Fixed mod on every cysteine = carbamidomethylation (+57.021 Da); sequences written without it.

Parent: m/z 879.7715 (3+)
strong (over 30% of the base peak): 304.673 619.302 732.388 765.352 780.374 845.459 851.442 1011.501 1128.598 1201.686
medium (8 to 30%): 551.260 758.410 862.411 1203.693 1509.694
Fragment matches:
* 1128.598 = y9
* 845.459 = y7
* 732.388 = y6
* 1011.501 = b9
* 619.302 = y5
* 862.411 = y15-18(2+)
* 1509.694 = b14
Suggested sequence: TCAVHITLDPDTANPWLILSEDR - 0.60; or something unlisted - 0.40
Observed mass: 2636.293 Da

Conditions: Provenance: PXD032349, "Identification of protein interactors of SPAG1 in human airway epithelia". Species of origin: Homo sapiens. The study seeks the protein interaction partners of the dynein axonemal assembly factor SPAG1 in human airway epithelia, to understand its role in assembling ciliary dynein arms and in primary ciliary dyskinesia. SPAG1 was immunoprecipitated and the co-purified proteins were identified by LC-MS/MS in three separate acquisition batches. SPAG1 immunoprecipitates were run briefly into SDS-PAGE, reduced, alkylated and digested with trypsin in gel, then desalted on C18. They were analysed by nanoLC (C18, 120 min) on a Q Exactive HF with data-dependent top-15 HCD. Cleavage enzyme: trypsin. Fragment spectra were generated by HCD and measured on Q Exactive HF.